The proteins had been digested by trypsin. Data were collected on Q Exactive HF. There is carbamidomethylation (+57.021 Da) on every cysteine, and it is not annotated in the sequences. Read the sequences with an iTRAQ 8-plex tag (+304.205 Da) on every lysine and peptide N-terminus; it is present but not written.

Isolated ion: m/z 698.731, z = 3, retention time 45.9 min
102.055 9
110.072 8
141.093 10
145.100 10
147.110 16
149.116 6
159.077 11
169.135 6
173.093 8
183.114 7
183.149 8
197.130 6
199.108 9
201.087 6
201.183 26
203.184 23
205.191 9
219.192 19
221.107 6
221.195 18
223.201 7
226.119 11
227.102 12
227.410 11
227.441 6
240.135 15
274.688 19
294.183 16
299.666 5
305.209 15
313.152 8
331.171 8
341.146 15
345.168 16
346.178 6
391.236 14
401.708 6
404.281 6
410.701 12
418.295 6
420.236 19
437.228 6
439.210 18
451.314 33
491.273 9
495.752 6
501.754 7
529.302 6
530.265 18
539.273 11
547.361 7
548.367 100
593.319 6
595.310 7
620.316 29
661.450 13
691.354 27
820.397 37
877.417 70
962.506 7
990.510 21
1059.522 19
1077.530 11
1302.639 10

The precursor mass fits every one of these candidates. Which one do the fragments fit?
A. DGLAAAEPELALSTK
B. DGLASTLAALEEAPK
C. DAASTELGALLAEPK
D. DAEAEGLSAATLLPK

Answer: D

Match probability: 0.99
Labelled peaks:
ion	m/z
immonium E	102.055
int SA	159.077
int AT	173.093
int AE	201.087
y2²⁺	274.688
intact tag	305.209
b1	420.236
y1	451.314
b2	491.273
y2	548.367
b3	620.316
y3	661.450
b4	691.354
b5	820.397
b6	877.417
a7	962.506
b7	990.510
b8-H2O	1059.522
b8	1077.530
b11-H2O	1302.639